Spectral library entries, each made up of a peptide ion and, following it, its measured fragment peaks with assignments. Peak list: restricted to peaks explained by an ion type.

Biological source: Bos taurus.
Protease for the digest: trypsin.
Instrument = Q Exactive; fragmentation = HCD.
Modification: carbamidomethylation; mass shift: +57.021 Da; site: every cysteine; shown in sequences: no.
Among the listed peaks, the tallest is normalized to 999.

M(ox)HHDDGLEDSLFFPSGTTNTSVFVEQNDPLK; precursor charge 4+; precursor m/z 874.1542
147.11  219 "y1"
357.25  585 "y3"
476.19  197 "b8++"
533.70  224 "b9++"
558.25  161 "int. PSGTTN"
568.21  719 "b10-H2O++"
577.21  684 "b10++"
586.32  224 "y5"
624.75  621 "b11-H2O++"
633.76  547 "b11++"
707.29  758 "b12++"
714.38  295 "y6"
780.83  394 "b13++"
781.33  434 "b13++ isotope"
843.42  808 "y7"
942.48  705 "y8"
967.48  659 "y18++"
1089.56  999 "y9"
1266.50  168 "b11"
1275.66  236 "y11"
1413.57  218 "b12"
1560.64  266 "b13"
1561.65  303 "b13 isotope"
Conf.: 99%

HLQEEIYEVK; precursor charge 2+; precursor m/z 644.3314
147.11  999 "y1"
223.16  529 "a2"
246.18  349 "y2"
251.15  716 "b2"
361.20  134 "b3-H2O"
538.29  165 "y4"
637.30  149 "b5"
750.38  308 "b6"
780.42  98 "y6"
913.44  183 "b7"
1037.51  463 "y8"
1150.60  253 "y9"
Conf.: 99%

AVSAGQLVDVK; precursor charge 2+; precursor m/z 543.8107
143.12  915 "a2"
147.11  705 "y1"
171.11  544 "b2"
240.14  183 "b3-H2O"
258.14  275 "b3"
361.21  216 "y3"
829.47  209 "y8"
916.51  999 "y9"
922.50  235 "b10-H2O"
Conf.: 99%